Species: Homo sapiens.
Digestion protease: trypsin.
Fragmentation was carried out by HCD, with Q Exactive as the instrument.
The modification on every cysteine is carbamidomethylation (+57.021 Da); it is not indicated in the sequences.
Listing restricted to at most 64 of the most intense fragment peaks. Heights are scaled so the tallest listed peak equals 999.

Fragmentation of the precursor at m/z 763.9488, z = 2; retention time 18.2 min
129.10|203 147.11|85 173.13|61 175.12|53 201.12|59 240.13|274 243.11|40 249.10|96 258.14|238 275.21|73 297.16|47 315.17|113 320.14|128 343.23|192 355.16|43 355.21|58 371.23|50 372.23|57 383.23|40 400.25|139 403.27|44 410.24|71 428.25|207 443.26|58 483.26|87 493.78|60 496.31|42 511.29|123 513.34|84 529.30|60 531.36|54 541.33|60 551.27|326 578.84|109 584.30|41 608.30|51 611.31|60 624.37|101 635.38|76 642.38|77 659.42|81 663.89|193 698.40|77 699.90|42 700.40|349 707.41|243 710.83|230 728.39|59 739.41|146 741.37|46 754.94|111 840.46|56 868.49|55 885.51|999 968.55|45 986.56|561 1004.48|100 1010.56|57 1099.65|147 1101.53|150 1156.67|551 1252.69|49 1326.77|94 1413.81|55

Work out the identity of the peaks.
885.51 is y7+; 986.56 is y8+; 1156.67 is y10+; 240.13 is b3-H2O+; 707.41 is y13++; 258.14 is b3+; 428.25 is b5+; 129.10 is y1-H2O+; 663.89 is y12++; 343.23 is a4+; 1099.65 is y9+; 739.41 is int(PEQKQK); 400.25 is a5+; 315.17 is int(SGLG); 754.94 is precursor-H2O++; 578.84 is y10++; 624.37 is b7-H2O+; 1326.77 is y12+; 483.26 is int(PEQK); 147.11 is y1+; 513.34 is a6+; 659.42 is y5+; 642.38 is b7+; 698.40 is y13-H2O++; 635.38 is y11++; 275.21 is y2+; 410.24 is b5-H2O+; 173.13 is a2+; 493.78 is y8++; 541.33 is b6+; 611.31 is int(PEQKQ); 201.12 is b2+; 443.26 is y7++; 1413.81 is y13+; 531.36 is y4+; 371.23 is b4+; 1252.69 is b12+; 968.55 is y8-H2O+; 403.27 is y3+; 355.16 is int(PEQ)

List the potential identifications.
#1 ISGLGLTPEQKQKK (prob. 99%)

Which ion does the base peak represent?
The signal at m/z 885.51 is annotated y7+: the last 7 residues (PEQKQKK), charge 1+.